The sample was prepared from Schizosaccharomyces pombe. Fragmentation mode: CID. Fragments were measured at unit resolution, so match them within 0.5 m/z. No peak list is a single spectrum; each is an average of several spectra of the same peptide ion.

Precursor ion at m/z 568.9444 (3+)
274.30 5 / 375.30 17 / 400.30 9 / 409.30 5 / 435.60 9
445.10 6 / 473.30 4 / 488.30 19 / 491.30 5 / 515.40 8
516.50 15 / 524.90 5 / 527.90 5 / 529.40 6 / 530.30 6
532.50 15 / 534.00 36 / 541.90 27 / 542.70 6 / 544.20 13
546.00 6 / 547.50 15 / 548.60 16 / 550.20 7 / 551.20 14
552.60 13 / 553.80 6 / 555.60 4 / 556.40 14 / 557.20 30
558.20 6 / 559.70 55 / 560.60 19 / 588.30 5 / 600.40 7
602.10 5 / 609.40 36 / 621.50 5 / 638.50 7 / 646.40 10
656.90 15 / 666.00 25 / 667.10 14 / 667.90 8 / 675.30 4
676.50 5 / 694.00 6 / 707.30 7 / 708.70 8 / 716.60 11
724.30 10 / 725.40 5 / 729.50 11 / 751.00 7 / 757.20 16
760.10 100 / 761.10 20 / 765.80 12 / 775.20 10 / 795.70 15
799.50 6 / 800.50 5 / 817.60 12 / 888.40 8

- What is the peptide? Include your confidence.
  HYEEDTIGSNALTVR
Assignment confidence: near certain, 99%

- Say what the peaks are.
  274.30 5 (y2) / 375.30 17 (y3) / 400.30 9 (?) / 409.30 5 (y8++) / 435.60 9 (?)
445.10 6 (?) / 473.30 4 (b8++) / 488.30 19 (y4) / 491.30 5 (?) / 515.40 8 (?)
516.50 15 (y10++) / 524.90 5 (?) / 527.90 5 (?) / 529.40 6 (?) / 530.30 6 (?)
532.50 15 (?) / 534.00 36 (?) / 541.90 27 (?) / 542.70 6 (?) / 544.20 13 (?)
546.00 6 (?) / 547.50 15 (?) / 548.60 16 (?) / 550.20 7 (?) / 551.20 14 (?)
552.60 13 (?) / 553.80 6 (?) / 555.60 4 (?) / 556.40 14 (?) / 557.20 30 (?)
558.20 6 (?) / 559.70 55 (y5) / 560.60 19 (y5 13C) / 588.30 5 (?) / 600.40 7 (?)
602.10 5 (?) / 609.40 36 (b11++) / 621.50 5 (?) / 638.50 7 (y12++) / 646.40 10 (?)
656.90 15 (b12-H2O++) / 666.00 25 (b12++) / 667.10 14 (?) / 667.90 8 (?) / 675.30 4 (?)
676.50 5 (?) / 694.00 6 (?) / 707.30 7 (?) / 708.70 8 (?) / 716.60 11 (b13++)
724.30 10 (?) / 725.40 5 (?) / 729.50 11 (?) / 751.00 7 (?) / 757.20 16 (?)
760.10 100 (?) / 761.10 20 (?) / 765.80 12 (b14++) / 775.20 10 (?) / 795.70 15 (?)
799.50 6 (?) / 800.50 5 (?) / 817.60 12 (y8) / 888.40 8 (b7)

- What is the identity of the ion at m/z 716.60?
  The peak at m/z 716.60 comes from b13++, that is, the first 13 residues (HYEEDTIGSNALT), charge 2+.

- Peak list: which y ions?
  y2, y3, y4, y5, y8, y10 and y12.

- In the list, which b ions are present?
  b7, b8, b11, b12, b13 and b14.